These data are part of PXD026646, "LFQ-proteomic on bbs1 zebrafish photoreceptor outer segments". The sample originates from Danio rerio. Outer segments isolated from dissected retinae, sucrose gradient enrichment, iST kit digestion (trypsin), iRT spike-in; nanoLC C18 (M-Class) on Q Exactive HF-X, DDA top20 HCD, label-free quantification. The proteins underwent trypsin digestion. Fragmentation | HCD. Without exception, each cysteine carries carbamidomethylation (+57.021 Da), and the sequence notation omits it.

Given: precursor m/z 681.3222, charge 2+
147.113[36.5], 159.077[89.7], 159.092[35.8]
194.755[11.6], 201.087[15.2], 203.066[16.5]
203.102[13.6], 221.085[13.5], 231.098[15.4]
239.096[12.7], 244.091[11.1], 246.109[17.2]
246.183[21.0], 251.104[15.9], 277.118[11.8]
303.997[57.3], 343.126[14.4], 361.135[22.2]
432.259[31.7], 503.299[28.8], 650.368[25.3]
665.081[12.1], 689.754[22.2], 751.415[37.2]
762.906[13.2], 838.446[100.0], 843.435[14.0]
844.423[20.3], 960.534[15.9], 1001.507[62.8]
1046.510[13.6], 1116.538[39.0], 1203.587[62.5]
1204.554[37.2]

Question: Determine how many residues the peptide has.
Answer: The peptide has 12 residues.

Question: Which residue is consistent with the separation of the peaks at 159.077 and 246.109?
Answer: The spacing of 87.032 matches serine (S), whose residue mass is 87.032.

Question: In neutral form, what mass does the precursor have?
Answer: 1360.630 Da; that is (m/z − 1.00728) times 2.

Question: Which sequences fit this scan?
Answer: {"SASDYSTFAWVK": "99%"}

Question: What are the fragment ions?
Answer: 147.113: y1 | 159.077: b2 | 159.092: immonium W | 203.066: int SD | 246.109: b3 | 246.183: y2 | 251.104: int YS | 343.126: b4-H2O | 361.135: b4 | 432.259: y3 | 503.299: y4 | 650.368: y5 | 751.415: y6 | 838.446: y7 | 1001.507: y8 | 1116.538: y9

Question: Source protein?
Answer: Inositol polyphosphate 5-phosphatase K isoform X1 (inpp5kb, A0A8M2B261), residues 446 to 457.

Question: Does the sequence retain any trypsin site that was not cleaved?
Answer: No.

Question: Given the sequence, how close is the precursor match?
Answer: m/z calculated: 681.3222. Resulting error: -0.1 ppm.